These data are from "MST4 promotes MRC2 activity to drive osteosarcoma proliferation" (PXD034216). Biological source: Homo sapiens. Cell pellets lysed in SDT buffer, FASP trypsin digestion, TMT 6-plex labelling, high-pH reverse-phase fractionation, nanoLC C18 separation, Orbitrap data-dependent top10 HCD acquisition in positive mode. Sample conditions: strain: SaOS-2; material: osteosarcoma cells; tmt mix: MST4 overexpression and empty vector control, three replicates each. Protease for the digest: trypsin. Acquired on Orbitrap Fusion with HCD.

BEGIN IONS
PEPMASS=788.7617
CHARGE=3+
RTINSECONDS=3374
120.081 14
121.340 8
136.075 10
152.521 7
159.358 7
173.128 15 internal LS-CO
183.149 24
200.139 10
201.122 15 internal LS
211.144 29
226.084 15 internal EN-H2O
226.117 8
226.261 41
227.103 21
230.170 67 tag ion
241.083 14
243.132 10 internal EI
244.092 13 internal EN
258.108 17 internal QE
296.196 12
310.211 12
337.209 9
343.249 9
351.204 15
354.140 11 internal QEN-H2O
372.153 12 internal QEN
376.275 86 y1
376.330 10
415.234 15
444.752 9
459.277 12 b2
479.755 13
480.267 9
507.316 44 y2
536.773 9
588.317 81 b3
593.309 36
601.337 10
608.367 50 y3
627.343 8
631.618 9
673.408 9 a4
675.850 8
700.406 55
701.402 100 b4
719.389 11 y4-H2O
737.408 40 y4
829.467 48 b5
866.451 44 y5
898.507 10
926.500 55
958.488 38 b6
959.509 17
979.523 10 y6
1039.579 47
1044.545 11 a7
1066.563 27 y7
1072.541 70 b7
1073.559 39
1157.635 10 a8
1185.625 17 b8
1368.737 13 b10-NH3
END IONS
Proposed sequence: [TMT6plex]-TQEIQENLLSLEETMK[TMT6plex] (0.99)
Modified residues: a TMT 6/10/11-plex tag on the N-terminus and a TMT 6/10/11-plex tag on K16
Cleavages seen: 14 of 15
Protein match: Rho guanine nucleotide exchange factor 1 (ARHGEF1, Q92888)